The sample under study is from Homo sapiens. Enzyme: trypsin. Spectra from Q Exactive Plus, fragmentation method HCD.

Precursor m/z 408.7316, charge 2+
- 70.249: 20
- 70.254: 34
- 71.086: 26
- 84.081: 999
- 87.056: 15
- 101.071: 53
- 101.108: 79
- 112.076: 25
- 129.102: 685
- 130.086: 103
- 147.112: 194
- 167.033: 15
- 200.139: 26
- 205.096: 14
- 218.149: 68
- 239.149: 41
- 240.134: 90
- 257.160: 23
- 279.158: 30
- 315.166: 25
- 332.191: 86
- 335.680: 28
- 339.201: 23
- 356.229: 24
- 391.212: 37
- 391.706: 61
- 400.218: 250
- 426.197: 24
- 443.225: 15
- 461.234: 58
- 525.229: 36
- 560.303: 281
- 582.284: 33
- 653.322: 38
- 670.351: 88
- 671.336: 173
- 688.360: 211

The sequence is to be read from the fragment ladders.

Neutral precursor mass: 815.449 Da, from m/z 408.7316 at charge 2+.

y series, reading in from the C-terminus, initial value water plus a proton (19.018):
y1 147.112: +128.094 = K
y2 218.149: +71.037 = A
y3 332.191: +114.042 = N
y4 461.234: +129.043 = E
y5 560.303: +99.069 = V
y6 688.360: +128.057 = Q
Intact peptide (MH+) less the final y ion: 128.10 = K

b-ion series, N-terminus onward, starting at 1.007 (a proton):
b2 257.160: +256.153 = tentatively K + Q, order unknown
b3 356.229: +99.069 = V
b 670.351: +314.122 = tentatively Q + W, order unknown
Difference between MH+ less water and the last b ion: 128.09 = K

The sequence assigned to this spectrum is KQVENAK, and its computed mass is 815.450 Da.

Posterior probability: 99%
Peak assignments: 84.081 [imm. K-NH3], 129.102 [y1-H2O], 560.303 [y5], 400.218 [prec-NH3++], 688.360 [y6], 147.112 [y1], 671.336 [y6-NH3], 130.086 [y1-NH3], 240.134 [b2-NH3], 670.351 [b6], 332.191 [y3], 101.108 [a1], 218.149 [y2], 461.234 [y4], 101.071 [imm. Q], 239.149 [b2-H2O], 653.322 [b6-NH3], 582.284 [b5-NH3], 335.680 [b6++], 200.139 [y2-H2O], 315.166 [y3-NH3], 356.229 [b3], 257.160 [b2], 339.201 [b3-NH3], 443.225 [y4-H2O], 87.056 [imm. N]